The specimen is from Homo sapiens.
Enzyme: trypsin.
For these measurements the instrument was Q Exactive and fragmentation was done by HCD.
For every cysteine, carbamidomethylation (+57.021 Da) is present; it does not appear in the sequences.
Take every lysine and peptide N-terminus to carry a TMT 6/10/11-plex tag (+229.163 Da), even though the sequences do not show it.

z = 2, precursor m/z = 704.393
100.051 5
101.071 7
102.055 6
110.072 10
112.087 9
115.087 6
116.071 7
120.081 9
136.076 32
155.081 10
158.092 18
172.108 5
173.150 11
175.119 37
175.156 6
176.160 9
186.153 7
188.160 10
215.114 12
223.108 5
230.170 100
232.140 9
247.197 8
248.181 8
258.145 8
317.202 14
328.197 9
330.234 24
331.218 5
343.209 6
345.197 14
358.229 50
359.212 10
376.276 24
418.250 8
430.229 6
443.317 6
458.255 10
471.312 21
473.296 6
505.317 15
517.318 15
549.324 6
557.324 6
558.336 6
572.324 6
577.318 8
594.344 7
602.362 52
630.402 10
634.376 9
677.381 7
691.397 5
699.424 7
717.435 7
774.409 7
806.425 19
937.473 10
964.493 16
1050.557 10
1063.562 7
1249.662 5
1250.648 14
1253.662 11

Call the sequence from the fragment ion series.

The precursor ion (m/z 704.393, charge 2+) has a neutral mass of 1406.771 Da.

Take water plus a proton (19.018) as the start and read the y series from the C-terminus:
y1 175.119: +156.101 = R
y2 232.140: +57.021 = G
y? 602.362: +370.222 = a gap, left open
y? 774.409: +172.047 = possibly D + G (order not shown)
y? 937.473: +163.064 = Y
y? 1050.557: +113.084 = L/I
From the final y ion to the whole peptide (MH+): 357.22 = Q with the terminal +229.16

Reading the b ions from the N-terminus, with a proton (1.007) as the start:
b1 358.229: +357.222 = Q with the terminal +229.16
b2 471.312: +113.083 = L/I
b3 634.376: +163.064 = Y
b4 691.397: +57.021 = G
b5 806.425: +115.028 = D
b7 964.493: +158.068 = possibly A + S, or G + T (order not shown)
b8 1063.562: +99.069 = V
From the end of the b ladder to the whole peptide (MH+, less water): 326.21 = a gap, left open

b 1063.562 plus y 232.140 differs from the neutral mass plus two protons by 113.08 = L/I

So far the sequence reads QLYGD(158.068 Da)VLGR, with masses in place of the unread parts. I and L are not distinguished.

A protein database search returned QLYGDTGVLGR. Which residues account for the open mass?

TG weighs 158.069, for the gap of 158.068.
Whole peptide: calculated 1406.772 Da, measured 1406.771.

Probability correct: 0.99
Ion assignments:
175.119 → y1
232.140 → y2
602.362 → y6
774.409 → y8
937.473 → y9
1050.557 → y10
358.229 → b1
471.312 → b2
634.376 → b3
691.397 → b4
806.425 → b5
964.493 → b7
1063.562 → b8
158.092 → y1-NH3
215.114 → y2-NH3
328.197 → y3-NH3
330.234 → a1
443.317 → a2
258.145 → internal TGV
101.071 → immonium Q
112.087 → immonium R-NH3
136.076 → immonium Y
230.170 → intact tag